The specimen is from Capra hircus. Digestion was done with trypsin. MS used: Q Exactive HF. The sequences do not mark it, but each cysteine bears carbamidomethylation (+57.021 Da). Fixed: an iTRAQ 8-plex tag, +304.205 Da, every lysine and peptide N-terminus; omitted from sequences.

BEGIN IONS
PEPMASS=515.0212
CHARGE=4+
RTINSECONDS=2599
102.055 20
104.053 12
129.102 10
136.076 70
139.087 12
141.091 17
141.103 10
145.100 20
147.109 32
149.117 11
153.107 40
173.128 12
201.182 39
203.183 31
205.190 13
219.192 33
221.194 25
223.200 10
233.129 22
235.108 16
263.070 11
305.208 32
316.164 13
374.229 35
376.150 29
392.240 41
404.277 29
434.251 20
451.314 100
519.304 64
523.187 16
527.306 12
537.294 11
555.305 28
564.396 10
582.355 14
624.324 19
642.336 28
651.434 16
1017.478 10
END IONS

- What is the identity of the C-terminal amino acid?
  K (lysine).

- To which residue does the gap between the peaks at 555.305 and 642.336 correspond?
  The gap comes to 87.031. The residue that fits is serine (S), residue mass 87.032.

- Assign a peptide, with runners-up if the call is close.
  SYSPYDM(+15.99)LESIK (confidence 0.99)

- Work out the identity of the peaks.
    451.314 y1
  136.076 Y immonium
  392.240 b1
  305.208 intact tag
  376.150 int(PYD)
  555.305 b2
  642.336 b3
  102.055 E immonium
  624.324 b3-H2O
  651.434 y3
  527.306 a2
  104.053 M immonium
  537.294 b2-H2O
  564.396 y2
  1017.478 b6

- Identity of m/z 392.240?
  m/z 392.240 is due to b1, that is, the first residue (S), charge 1+.

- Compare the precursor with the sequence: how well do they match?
  Theoretical m/z = 515.0235, thus error = -4.4 ppm.

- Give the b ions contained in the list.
  b1, b2, b3 and b6.

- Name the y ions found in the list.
  y1, y2 and y3.